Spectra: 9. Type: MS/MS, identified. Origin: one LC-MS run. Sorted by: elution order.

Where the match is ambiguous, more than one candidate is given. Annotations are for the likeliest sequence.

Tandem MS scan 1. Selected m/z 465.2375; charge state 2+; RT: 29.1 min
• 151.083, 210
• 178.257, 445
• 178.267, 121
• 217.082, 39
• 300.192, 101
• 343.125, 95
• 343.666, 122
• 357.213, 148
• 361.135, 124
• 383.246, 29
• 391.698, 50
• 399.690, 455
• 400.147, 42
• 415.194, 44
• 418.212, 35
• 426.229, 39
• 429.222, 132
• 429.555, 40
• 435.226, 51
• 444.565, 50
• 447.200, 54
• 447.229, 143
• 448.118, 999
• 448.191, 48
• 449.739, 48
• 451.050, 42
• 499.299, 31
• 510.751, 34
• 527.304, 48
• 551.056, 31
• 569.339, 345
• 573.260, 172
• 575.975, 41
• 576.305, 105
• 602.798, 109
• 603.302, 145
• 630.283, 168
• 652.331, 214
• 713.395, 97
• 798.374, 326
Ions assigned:
300.192: y3
357.213: y4
713.395: y7
217.082: b2
573.260: b5
630.283: b6
798.374: b8
399.690: b8^2
415.194: int EER
Top hit: SEERAGAPL
Conf.: strong
Other possibilities: SEERAGPAL [very weak]
Two adjacent residues could be the other way round.
Cleavages seen: 4 of 8

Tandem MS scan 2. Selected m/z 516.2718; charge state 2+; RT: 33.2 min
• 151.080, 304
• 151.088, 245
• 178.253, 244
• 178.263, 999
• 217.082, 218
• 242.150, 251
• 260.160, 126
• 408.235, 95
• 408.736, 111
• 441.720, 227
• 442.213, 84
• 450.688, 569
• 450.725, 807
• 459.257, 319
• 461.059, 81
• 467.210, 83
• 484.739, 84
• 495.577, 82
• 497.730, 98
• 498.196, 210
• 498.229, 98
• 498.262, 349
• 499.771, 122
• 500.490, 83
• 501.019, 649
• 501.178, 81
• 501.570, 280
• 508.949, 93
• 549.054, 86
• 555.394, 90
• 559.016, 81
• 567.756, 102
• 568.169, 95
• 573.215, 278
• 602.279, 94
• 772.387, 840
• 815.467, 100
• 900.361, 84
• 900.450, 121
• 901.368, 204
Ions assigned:
260.160: y2
815.467: y7
408.235: y7^2
217.082: b2
602.279: b5
772.387: b7
900.450: b8
450.725: b8^2
242.150: y2-H2O
441.720: b8-H2O^2
442.213: b8-NH3^2
Top hit: SEQEKAVQL
Conf.: strong
Other possibilities: none found
Cleavages seen: 4 of 8

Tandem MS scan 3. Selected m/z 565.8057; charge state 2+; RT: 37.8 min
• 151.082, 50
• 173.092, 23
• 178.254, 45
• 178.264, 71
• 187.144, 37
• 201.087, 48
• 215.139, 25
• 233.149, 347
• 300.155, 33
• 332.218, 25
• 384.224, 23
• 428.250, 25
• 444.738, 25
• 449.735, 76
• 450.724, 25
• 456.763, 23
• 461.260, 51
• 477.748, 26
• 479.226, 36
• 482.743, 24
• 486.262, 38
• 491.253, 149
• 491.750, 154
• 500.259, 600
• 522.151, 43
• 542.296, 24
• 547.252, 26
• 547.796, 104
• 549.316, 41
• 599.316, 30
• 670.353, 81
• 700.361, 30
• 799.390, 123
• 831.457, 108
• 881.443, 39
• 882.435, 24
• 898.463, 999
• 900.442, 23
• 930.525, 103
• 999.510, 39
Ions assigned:
233.149: y2
332.218: y3
461.260: y4
831.457: y7
930.525: y8
201.087: b2
300.155: b3
428.250: b4
542.296: b5
670.353: b6
799.390: b7
898.463: b8
449.735: b8^2
999.510: b9
500.259: b9^2
215.139: y2-H2O
456.763: y8-H2O^2
881.443: b8-NH3
491.253: b9-H2O^2
491.750: b9-NH3^2
173.092: a2
Top hit: AEVKNQEVTI
Conf.: very strong
Other possibilities: none found
Cleavages seen: 8 of 9

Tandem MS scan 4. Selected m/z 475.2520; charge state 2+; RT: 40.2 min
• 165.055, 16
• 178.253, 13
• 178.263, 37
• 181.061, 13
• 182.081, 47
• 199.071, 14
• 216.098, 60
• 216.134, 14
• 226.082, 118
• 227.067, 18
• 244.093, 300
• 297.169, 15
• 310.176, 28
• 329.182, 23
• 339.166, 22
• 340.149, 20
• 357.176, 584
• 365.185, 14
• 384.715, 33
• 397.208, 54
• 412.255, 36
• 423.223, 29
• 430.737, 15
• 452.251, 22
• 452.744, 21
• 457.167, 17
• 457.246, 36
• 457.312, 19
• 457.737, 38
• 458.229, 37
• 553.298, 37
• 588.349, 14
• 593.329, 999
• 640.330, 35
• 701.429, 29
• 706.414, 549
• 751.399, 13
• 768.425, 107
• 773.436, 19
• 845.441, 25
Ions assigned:
182.081: y1
310.176: y2
397.208: y3
593.329: y5
297.169: y5^2
706.414: y6
244.093: b2
357.176: b3
553.298: b5
640.330: b6
768.425: b7
384.715: b7^2
226.082: b2-H2O
227.067: b2-NH3
339.166: b3-H2O
340.149: b3-NH3
751.399: b7-NH3
216.098: a2
329.182: a3
216.134: int SK
412.255: int PVSK
Top hit: NELPVSKY
Conf.: very strong
Other possibilities: none found
Cleavages seen: 5 of 7

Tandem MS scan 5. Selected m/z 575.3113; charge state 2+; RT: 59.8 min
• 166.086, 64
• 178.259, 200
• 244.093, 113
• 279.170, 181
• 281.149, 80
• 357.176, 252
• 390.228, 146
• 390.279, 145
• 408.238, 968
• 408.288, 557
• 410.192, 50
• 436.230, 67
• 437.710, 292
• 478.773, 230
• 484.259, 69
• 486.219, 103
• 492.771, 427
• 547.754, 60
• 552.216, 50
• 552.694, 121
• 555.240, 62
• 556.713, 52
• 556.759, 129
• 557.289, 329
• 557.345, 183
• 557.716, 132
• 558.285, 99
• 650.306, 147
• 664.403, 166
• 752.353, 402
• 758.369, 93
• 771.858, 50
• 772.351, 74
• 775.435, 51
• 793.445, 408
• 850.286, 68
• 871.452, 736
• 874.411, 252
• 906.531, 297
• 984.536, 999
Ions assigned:
166.086: y1
279.170: y2
664.403: y6
793.445: y7
906.531: y8
244.093: b2
357.176: b3
486.219: b4
758.369: b7
871.452: b8
436.230: b8^2
984.536: b9
492.771: b9^2
775.435: y7-H2O
555.240: b5-H2O
484.259: b9-NH3^2
Top hit: NEIESGKIIF
Conf.: very strong
Other possibilities: none found
Cleavages seen: 6 of 9

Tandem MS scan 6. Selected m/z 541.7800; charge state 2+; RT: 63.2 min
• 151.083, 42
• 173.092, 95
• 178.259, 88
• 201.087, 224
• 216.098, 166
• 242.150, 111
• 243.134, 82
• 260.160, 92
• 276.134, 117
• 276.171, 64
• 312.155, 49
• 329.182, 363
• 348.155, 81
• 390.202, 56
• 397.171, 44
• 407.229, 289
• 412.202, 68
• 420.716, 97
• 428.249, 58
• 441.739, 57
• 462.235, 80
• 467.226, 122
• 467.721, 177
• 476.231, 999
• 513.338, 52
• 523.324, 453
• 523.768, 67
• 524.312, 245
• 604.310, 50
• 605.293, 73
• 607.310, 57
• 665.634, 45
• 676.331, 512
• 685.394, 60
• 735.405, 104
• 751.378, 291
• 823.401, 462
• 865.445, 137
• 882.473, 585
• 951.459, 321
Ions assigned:
260.160: y2
407.229: y3
607.310: y5
735.405: y6
882.473: y7
441.739: y7^2
201.087: b2
348.155: b3
605.293: b5
676.331: b6
823.401: b7
412.202: b7^2
951.459: b8
476.231: b8^2
242.150: y2-H2O
243.134: y2-NH3
390.202: y3-NH3
865.445: y7-NH3
467.226: b8-H2O^2
467.721: b8-NH3^2
173.092: a2
276.134: int FQ
276.171: int FK
329.182: int KEA
Top hit: AEFKEAFQL
Conf.: very strong
Other possibilities: none found
Cleavages seen: 7 of 8

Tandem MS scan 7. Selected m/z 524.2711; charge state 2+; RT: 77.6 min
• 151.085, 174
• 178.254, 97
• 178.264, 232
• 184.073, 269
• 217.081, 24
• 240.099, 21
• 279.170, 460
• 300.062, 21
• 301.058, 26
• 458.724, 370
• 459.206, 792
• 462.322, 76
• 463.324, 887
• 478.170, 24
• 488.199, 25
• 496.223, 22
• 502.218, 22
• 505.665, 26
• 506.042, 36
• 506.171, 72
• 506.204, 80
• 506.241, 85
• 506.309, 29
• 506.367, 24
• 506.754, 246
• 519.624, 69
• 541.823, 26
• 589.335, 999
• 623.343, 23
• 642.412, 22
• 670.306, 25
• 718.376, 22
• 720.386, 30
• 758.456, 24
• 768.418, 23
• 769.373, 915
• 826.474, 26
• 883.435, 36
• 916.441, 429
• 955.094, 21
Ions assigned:
279.170: y2
589.335: y5
718.376: y6
217.081: b2
459.206: b4
670.306: b6
769.373: b7
916.441: b8
Top hit: SEIEPNVFL
Conf.: very strong
Other possibilities: none found
Cleavages seen: 6 of 8

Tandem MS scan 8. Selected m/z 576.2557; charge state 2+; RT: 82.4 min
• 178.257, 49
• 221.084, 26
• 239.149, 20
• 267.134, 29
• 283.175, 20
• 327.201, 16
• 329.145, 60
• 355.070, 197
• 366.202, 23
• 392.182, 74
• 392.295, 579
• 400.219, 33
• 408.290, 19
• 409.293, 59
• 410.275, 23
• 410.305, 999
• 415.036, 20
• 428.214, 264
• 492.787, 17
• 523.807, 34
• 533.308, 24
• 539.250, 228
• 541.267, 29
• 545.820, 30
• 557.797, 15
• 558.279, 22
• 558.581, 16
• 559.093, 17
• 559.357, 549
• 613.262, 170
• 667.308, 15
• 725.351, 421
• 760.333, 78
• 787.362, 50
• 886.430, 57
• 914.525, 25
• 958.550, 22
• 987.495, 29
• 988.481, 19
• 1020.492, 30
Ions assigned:
392.182: y3
539.250: y4
667.308: y5
613.262: b5
760.333: b6
Top hit: GYTYQFPEF
Conf.: strong
Other possibilities: none found
Cleavages seen: 3 of 8

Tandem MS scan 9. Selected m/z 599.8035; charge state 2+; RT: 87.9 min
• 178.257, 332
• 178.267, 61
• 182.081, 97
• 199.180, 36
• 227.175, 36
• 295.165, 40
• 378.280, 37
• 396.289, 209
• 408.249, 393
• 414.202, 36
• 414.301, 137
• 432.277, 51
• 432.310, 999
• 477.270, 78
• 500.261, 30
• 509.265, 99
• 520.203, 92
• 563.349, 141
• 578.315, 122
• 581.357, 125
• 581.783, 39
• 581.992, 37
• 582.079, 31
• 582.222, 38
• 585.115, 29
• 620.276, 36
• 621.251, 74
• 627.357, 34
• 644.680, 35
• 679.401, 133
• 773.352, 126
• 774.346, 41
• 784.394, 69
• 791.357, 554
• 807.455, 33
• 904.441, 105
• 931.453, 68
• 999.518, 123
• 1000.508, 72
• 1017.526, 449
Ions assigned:
182.081: y1
295.165: y2
408.249: y3
679.401: y6
807.455: y7
520.203: b4
621.251: b5
791.357: b7
904.441: b8
1017.526: b9
773.352: b7-H2O
999.518: b9-H2O
199.180: int IL-CO
227.175: int IL
Top hit: DEFQTGILIY
Conf.: very strong
Other possibilities: none found
Cleavages seen: 6 of 9

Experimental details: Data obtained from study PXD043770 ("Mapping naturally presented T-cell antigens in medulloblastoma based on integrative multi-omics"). Species: Homo sapiens. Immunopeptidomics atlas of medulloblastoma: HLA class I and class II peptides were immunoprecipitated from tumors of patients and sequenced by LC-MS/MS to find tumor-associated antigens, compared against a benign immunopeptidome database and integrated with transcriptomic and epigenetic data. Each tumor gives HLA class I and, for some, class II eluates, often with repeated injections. Which protease was used? None; the peptides were measured undigested. Spectra from Orbitrap Fusion Lumos, fragmentation method CID.